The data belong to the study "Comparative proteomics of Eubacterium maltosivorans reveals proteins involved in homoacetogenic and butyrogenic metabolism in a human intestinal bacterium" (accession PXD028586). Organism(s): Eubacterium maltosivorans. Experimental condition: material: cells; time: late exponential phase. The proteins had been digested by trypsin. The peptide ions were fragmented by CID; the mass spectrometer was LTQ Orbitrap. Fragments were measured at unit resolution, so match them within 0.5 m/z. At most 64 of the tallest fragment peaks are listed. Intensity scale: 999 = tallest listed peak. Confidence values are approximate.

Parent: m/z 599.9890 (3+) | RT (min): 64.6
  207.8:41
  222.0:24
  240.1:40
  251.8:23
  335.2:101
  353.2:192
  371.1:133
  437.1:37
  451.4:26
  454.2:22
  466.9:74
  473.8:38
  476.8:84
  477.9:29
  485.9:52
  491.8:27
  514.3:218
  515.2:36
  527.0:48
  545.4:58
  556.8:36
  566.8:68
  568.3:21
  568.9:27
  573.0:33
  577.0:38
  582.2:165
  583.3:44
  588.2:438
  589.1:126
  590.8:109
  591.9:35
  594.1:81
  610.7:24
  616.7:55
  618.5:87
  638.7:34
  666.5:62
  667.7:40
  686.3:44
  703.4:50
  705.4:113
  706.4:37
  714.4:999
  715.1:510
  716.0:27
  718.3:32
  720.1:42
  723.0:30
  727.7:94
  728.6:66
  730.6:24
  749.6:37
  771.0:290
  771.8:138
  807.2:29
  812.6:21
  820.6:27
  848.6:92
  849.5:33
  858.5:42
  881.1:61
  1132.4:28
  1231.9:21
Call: EKIPVVFHTELSNER
Est. probability: 99%
Mods: none; Chemical formula: C80H128N22O25; Calculated monoisotopic mass: 1796.9421 Da; Precursor error: +1.7 ppm; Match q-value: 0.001; Protein: Zinc ABC transporter substrate-binding protein (CPZ25_015310, A0A4P9CAK8); Protein positions: 265-279; Protein's organism: Eubacterium maltosivorans
Matched peaks:
b3-H2O+ 353.2
b3+ 371.1
b4-NH3+ 451.4
y12+++ 476.8
y9++ 566.8
b10++ 590.8
precursor-H2O+++ 594.1
y10++ 616.7
y5+ 618.5
b6+ 666.5
y12-H2O++ 705.4
y12++ 714.4
y13++ 771.0
b14++ 812.6
y7+ 848.6
y7+ isotope 849.5
y10+ 1231.9